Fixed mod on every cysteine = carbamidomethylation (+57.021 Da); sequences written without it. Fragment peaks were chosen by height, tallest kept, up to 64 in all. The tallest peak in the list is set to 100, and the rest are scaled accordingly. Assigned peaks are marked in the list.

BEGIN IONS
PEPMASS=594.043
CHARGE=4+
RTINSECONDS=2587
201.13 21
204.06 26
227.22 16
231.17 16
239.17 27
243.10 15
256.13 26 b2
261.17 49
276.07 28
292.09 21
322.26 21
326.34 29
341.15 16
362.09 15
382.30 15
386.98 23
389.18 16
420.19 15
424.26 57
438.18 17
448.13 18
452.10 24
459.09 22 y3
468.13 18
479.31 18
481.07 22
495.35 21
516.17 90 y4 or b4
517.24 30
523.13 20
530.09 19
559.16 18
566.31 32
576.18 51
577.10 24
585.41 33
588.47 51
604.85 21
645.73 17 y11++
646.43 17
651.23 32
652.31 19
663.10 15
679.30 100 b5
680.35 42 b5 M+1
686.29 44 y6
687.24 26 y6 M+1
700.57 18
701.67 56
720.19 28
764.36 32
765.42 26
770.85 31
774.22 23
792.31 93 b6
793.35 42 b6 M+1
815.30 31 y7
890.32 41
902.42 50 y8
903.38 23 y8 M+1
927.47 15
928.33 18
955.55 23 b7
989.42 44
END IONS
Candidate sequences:
- VRPYYIYQCDLSEGIGHFR 99%
Modifications: only the fixed ones; Molecular formula: C108H157N29O30S; Explained intensity: 33%; Bond coverage: 9 of 18; Neutral mass: 2372.143 Da

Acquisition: Sample species: Bacillus subtilis subsp. subtilis NCIB 3610 = ATCC 6051 = DSM 10. Sample details: strain: NCIB 3610; material: pellicle biofilm cells; time: 32 h. The peptides result from digestion with trypsin. Ions fragmented via HCD. MS2 resolution: low (0.5 m/z tolerance).